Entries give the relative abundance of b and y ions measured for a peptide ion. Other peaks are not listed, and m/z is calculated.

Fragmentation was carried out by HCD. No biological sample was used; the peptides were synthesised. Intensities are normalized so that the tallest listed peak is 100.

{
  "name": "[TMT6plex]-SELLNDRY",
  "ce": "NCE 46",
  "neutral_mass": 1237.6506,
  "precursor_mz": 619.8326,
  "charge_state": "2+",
  "mz_array": [446.24, 559.33, 338.18, 317.20, 672.41, 901.48, 793.42, 182.08, 786.46, 453.21, 922.46, 567.25, 680.34],
  "intensity_array": [100, 64, 39, 21, 18, 13, 7, 6, 6, 4, 4, 3, 3],
  "label": ["b2", "b3", "y2", "b1", "b4", "b6", "y6", "y1", "b5", "y3", "y7", "y4", "y5"]
}

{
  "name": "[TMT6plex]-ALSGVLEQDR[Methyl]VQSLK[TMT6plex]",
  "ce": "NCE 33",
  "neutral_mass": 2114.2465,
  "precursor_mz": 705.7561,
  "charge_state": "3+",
  "mz_array": [706.41, 487.32, 301.21, 376.28, 414.29, 608.86, 657.41, 576.39, 851.49, 908.03],
  "intensity_array": [100, 5, 2, 2, 2, 2, 2, 1, 1, 1],
  "label": ["b11++", "y6++", "b1", "y1", "b2", "y8++", "b5", "y3", "y13++", "y14++"]
}

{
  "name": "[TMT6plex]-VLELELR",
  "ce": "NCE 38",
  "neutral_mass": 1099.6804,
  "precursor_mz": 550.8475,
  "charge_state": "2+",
  "mz_array": [288.20, 175.12, 813.49, 571.37, 329.24, 684.45, 530.33, 772.46, 442.32, 926.58, 659.37, 417.25],
  "intensity_array": [100, 48, 39, 36, 24, 20, 15, 12, 11, 5, 4, 2],
  "label": ["y2", "y1", "b5", "b3", "b1", "b4", "y4", "y6", "b2", "b6", "y5", "y3"]
}

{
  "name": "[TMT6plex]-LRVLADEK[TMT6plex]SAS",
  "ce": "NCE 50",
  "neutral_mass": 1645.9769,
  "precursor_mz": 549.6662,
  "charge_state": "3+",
  "mz_array": [449.29, 250.18, 897.57, 343.25, 1026.61, 499.36, 513.81, 621.38, 106.05, 750.42, 177.09, 299.72, 356.26, 391.78, 782.54, 711.51, 598.42, 865.45, 936.48, 1049.57],
  "intensity_array": [100, 71, 44, 43, 18, 15, 14, 14, 10, 10, 8, 8, 8, 8, 8, 6, 4, 4, 3, 1],
  "label": ["b6++", "b2++", "b6", "b1", "b7", "b2", "b7++", "y4", "y1", "y5", "y2", "b3++", "b4++", "b5++", "b5", "b4", "b3", "y6", "y7", "y8"]
}

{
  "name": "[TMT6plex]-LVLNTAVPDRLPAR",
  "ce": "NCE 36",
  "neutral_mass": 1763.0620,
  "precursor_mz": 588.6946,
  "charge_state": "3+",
  "mz_array": [306.70, 175.12, 841.53, 711.41, 669.45, 795.48, 555.41, 770.50, 442.32, 412.74, 661.88, 940.60, 343.25, 824.47, 456.29, 343.21, 654.90, 612.39, 605.34, 759.96, 1152.68, 462.27, 497.79, 923.54, 548.32, 1095.63, 994.58],
  "intensity_array": [100, 84, 73, 70, 64, 63, 55, 51, 45, 37, 34, 34, 33, 28, 25, 24, 24, 22, 16, 15, 13, 12, 10, 7, 4, 3, 1],
  "label": ["y5++", "y1", "b6", "y13++", "b4", "b13++", "b3", "b5", "b2", "y7++", "y12++", "b7", "b1", "y7", "y4", "y3", "b10++", "y5", "y11++", "b12++", "b9", "y8++", "y9++", "y8", "y10++", "y10", "y9"]
}

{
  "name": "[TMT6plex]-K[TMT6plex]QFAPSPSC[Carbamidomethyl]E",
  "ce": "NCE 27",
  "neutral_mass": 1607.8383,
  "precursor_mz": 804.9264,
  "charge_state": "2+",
  "mz_array": [492.18, 559.34, 933.59, 676.26, 1117.68, 731.40, 308.09, 651.38, 862.56, 587.43, 747.30, 715.49, 515.83, 579.21, 395.12, 1301.76, 607.87, 1030.65, 1022.42, 894.37],
  "intensity_array": [100, 78, 74, 59, 44, 40, 33, 31, 29, 16, 14, 12, 11, 9, 8, 5, 4, 3, 2, 1],
  "label": ["y4", "b6++", "b4", "y6", "b6", "b9++", "y2", "b8++", "b3", "b1", "y7", "b2", "b5++", "y5", "y3", "b8", "b7++", "b5", "y9", "y8"]
}

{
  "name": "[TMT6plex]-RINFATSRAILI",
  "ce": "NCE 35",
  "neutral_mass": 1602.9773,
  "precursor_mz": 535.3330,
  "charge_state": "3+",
  "mz_array": [245.19, 773.49, 132.10, 416.26, 844.53, 307.20, 193.64, 466.78, 680.41, 380.74, 510.30, 736.95, 588.35, 623.86, 293.21, 991.59, 609.86, 250.18, 386.27, 496.30, 613.40, 1218.72, 1105.64],
  "intensity_array": [100, 95, 86, 86, 64, 50, 41, 41, 41, 32, 27, 27, 23, 23, 18, 18, 14, 9, 9, 9, 9, 9, 5],
  "label": ["y2", "y7", "y1", "b5++", "y8", "b3++", "b1++", "b6++", "b10++", "b4++", "b7++", "b11++", "b8++", "b9++", "y5++", "y9", "y11++", "b2++", "b1", "y9++", "b3", "y11", "y10"]
}